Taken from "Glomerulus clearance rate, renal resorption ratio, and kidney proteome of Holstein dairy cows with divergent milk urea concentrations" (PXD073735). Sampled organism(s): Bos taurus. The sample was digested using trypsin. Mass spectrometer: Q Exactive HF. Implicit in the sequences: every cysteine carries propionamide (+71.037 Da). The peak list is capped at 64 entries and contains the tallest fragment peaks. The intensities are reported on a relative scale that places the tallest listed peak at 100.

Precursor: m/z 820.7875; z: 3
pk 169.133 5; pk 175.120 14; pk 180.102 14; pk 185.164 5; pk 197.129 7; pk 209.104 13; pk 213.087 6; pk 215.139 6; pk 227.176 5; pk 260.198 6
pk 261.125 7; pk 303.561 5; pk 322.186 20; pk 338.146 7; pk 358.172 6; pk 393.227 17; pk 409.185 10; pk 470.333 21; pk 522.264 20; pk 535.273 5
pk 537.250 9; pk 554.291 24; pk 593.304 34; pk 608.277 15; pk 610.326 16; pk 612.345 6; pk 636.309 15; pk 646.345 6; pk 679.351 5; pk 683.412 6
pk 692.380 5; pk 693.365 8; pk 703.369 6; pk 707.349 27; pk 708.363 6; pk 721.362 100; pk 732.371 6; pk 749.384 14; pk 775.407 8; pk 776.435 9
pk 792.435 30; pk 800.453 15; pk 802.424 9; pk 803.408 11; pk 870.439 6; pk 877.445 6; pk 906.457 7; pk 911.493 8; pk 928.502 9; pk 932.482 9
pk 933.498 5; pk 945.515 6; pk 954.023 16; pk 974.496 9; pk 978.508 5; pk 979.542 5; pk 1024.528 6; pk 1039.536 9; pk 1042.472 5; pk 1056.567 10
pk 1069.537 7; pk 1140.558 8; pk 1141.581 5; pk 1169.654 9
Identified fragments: 260.20 -> y2 | 470.33 -> y4 | 800.45 -> y7 | 928.50 -> y8 | 1056.57 -> y9 | 1169.65 -> y10 | 954.02 -> y17^2 | 358.17 -> b3 | 554.29 -> b5 | 877.45 -> b8 | 646.35 -> b12^2 | 911.49 -> y8-NH3 | 1039.54 -> y9-NH3 | 945.52 -> y17-NH3^2
What it could be:
1. NKDPVPPELTSLLQQSQDPLLK: 90%
Theoretical neutral mass: 2459.3272 Da
Explained intensity: 20%
Backbone bonds with an ion: 9 of 21
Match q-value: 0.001